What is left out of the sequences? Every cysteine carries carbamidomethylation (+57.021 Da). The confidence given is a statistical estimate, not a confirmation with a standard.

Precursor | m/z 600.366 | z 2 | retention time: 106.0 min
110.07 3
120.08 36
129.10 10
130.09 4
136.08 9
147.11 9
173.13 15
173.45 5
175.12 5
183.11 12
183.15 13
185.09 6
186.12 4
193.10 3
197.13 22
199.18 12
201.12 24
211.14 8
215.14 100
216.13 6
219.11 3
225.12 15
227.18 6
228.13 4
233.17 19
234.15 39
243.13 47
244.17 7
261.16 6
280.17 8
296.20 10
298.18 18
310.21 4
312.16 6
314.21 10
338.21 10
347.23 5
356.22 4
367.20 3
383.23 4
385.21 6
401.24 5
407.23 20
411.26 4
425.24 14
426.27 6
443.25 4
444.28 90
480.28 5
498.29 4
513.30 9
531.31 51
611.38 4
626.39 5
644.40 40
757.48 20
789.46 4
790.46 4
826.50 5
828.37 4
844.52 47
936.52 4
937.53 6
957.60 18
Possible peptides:
- ELLSLLSPISK (very high, 99%)
Calculated mass: 1198.7173 Da
Bonds covered: 9 of 10
Protein's organism: Fusobacterium nucleatum
Neutral mass: 1198.717 Da
Order not shown by the fragments: E1-L2
Fragment ions: [(147.11, "y1"), (234.15, "y2"), (347.23, "y3"), (444.28, "y4"), (531.31, "y5"), (644.40, "y6"), (757.48, "y7"), (844.52, "y8"), (957.60, "y9"), (243.13, "b2"), (356.22, "b3"), (443.25, "b4"), (129.10, "y1-H2O"), (130.09, "y1-NH3"), (216.13, "y2-H2O"), (426.27, "y4-H2O"), (513.30, "y5-H2O"), (626.39, "y6-H2O"), (826.50, "y8-H2O"), (225.12, "b2-H2O"), (338.21, "b3-H2O"), (425.24, "b4-H2O"), (215.14, "a2"), (173.13, "internal-LS-CO"), (183.11, "internal-LS-H2O"), (183.15, "internal-PI-CO"), (185.09, "internal-SP"), (199.18, "internal-LL-CO"), (201.12, "internal-LS"), (211.14, "internal-PI"), (227.18, "internal-LL"), (280.17, "internal-LSP-H2O"), (296.20, "internal-LLS-H2O"), (298.18, "internal-LSP"), (314.21, "internal-LLS"), (385.21, "internal-SPIS"), (401.24, "internal-SLLS"), (411.26, "internal-LLSP")]

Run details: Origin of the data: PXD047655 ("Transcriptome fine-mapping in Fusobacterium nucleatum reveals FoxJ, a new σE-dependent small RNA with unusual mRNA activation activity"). Taxon: Fusobacterium nucleatum subsp. nucleatum ATCC 23726. The sample: strain: ATCC 23726; material: cells; genome: NZ_CP028109.1. Protease: trypsin. Spectra were recorded on Orbitrap Fusion using HCD fragmentation.